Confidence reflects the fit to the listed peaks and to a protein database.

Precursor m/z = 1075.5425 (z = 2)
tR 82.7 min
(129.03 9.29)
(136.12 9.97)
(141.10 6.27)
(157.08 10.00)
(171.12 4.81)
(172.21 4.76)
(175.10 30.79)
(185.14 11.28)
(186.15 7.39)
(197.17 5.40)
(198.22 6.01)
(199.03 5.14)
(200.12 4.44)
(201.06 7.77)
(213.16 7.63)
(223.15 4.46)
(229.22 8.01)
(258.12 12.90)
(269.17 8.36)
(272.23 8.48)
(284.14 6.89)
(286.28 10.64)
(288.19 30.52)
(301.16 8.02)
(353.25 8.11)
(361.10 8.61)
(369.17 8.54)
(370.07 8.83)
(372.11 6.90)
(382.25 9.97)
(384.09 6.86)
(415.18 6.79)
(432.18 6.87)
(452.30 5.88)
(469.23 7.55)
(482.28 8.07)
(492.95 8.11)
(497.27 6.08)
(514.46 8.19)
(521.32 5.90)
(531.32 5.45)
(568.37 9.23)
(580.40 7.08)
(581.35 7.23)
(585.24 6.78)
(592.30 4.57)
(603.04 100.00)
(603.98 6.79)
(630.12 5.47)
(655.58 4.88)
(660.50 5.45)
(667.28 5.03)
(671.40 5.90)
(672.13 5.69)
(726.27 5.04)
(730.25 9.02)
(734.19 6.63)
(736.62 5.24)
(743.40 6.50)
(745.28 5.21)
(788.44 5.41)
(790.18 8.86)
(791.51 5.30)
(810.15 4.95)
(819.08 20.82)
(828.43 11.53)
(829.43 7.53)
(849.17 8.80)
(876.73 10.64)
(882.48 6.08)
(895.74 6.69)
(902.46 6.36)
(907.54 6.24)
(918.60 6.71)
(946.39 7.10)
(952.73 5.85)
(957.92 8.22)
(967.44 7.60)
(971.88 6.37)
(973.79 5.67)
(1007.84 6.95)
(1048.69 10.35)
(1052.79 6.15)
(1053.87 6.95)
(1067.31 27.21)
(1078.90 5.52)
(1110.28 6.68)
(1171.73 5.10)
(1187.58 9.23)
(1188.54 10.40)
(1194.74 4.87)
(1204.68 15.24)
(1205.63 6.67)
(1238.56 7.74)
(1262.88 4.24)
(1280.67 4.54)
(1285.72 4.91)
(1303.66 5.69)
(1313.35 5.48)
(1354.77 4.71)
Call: GTGIANAVFDGYRPWAGEIR
Match confidence: good
Also possible: LDGLTVVVDC(+57.02)AHGAAWAAAPR - speculative
Mods: none
Molecular formula: C97H144N28O28
Error: -0.0 ppm
Measured neutral mass: 2149.070 Da
Residues the ladder does not order: G1-N6, V8-D10, G11-R13, P14-E18
Identified fragments (top candidate): 175.10 (y1); 288.19 (y2); 828.43 (y7); 1204.68 (y10); 603.04 (y10++); 819.08 (y14++); 514.46 (b6); 585.24 (b7); 946.39 (b10); 157.08 (y1-H2O); 967.44 (y8-NH3); 1187.58 (y10-NH3); 141.10 (b2-H2O); 198.22 (b3-H2O); 382.25 (b5-H2O); 497.27 (b6-NH3); 568.37 (b7-NH3); 667.28 (b8-NH3); 301.16 (a4); 136.12 (imm. Y); 829.43 (y7 13C); 1205.63 (y10 13C)

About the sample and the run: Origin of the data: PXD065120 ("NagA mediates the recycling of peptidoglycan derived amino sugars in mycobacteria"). Source species: Mycolicibacterium smegmatis. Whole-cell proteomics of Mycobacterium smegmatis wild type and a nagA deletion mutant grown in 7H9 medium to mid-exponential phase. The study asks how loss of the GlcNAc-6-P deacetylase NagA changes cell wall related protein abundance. Sample details: material: whole cells; medium: Middlebrook 7H9; time: mid-exponential phase (OD600 0.8); genotype: wild type. Proteins were proteolysed with trypsin. Data were collected on Orbitrap Fusion. MS2 resolution: low (0.5 m/z tolerance).